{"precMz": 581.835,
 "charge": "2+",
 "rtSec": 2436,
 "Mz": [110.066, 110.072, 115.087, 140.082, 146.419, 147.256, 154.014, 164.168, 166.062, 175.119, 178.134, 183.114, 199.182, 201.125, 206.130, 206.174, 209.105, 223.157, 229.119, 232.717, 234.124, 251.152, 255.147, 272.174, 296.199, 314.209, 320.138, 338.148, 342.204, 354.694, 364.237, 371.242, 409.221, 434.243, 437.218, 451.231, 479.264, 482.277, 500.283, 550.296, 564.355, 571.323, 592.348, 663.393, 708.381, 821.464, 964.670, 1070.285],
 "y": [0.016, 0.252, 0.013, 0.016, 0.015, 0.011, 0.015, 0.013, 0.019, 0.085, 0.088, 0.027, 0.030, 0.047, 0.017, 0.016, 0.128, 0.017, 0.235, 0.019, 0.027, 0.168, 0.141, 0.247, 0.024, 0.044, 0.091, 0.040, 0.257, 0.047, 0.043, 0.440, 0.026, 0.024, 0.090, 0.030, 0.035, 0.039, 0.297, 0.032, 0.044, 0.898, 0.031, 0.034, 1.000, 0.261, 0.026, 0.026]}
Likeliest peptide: LDILHAEVPR
Conf.: near certain
PTMs: none | Formula: C52H87N15O15 | Theoretical neutral mass: 1161.6506 Da | Matched intensity: 90% | Bond coverage: 8 of 9 | Measured neutral mass: 1161.655 Da | Residues whose order the peaks leave open: L1-D2
Annotation:
  110.072 immonium H
  175.119 y1
  201.125 a2
  209.105 int. HA
  223.157 int. LH-CO
  229.119 b2
  251.152 int. LH
  255.147 y2-NH3
  272.174 y2
  314.209 a3
  320.138 int. HAE-H2O
  338.148 int. HAE
  342.204 b3
  354.694 y6^2
  364.237 int. ILH
  371.242 y3
  437.218 int. HAEV
  451.231 int. LHAE
  479.264 int. DILH
  482.277 y4-H2O
  500.283 y4
  564.355 a5
  571.323 y5
  592.348 b5
  708.381 y6
  821.464 y7

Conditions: Sample: Homo sapiens. Fragmentation | HCD.